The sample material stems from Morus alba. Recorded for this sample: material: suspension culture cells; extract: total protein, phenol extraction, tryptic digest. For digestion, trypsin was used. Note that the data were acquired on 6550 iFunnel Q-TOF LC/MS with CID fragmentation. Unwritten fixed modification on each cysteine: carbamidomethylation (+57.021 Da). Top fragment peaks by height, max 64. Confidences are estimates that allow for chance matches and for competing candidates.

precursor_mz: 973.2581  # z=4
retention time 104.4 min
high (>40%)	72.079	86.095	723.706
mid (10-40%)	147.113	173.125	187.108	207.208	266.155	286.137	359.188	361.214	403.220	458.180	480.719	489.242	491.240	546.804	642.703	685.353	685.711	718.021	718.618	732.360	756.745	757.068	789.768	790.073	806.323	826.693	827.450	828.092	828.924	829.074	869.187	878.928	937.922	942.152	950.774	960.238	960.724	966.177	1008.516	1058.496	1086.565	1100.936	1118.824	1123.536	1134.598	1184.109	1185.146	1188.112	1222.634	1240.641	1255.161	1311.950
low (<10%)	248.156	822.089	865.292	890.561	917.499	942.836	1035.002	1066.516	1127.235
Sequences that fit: no confident match
Precursor neutral mass: 3889.003 Da